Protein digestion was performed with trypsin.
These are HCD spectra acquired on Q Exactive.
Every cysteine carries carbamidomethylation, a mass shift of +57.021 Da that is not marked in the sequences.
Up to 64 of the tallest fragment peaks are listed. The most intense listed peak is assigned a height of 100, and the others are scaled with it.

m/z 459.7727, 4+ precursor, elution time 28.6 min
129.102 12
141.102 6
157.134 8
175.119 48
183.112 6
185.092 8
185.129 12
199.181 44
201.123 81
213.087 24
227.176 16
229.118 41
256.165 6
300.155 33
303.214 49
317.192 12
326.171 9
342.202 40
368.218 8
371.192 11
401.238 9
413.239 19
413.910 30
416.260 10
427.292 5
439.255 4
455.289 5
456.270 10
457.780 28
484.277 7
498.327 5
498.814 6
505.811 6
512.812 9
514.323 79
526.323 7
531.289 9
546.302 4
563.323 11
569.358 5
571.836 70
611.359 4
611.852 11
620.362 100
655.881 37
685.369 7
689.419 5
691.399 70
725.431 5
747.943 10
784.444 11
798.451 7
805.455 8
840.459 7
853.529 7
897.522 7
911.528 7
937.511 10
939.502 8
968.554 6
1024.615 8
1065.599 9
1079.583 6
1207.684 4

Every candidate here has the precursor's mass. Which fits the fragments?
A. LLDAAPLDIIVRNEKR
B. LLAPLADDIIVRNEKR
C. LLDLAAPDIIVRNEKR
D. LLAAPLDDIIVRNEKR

Answer: C, LLDLAAPDIIVRNEKR. b and y ions matched to peaks: 13 for A, 9 for B, 17 for C and 9 for D.

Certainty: near certain, 99%
Fragment annotation: y1 = 175.119, y2 = 303.214, y4 = 546.302, y6++ = 401.238, y7++ = 457.780, y8++ = 514.323, y9++ = 571.836, y10++ = 620.362, y10+++ = 413.910, y11++ = 655.881, y12++ = 691.399, y13++ = 747.943, y14++ = 805.455, b2 = 227.176, b3 = 342.202, b4 = 455.289, b5 = 526.323, y5-NH3 = 685.369, y6-NH3 = 784.444, y7-NH3 = 897.522, y8-NH3++ = 505.811, y9-NH3++ = 563.323, y10-H2O++ = 611.359, y10-NH3++ = 611.852, a2 = 199.181, a4 = 427.292, a5 = 498.327, int. LA-CO = 157.134, int. PD-CO = 185.092, int. LA = 185.129, int. LD-CO = 201.123, int. PD = 213.087, int. LD = 229.118, int. LAA = 256.165, int. DLA = 300.155, int. PDI = 326.171, int. DLAA = 371.192, int. LDLA = 413.239, int. PDII = 439.255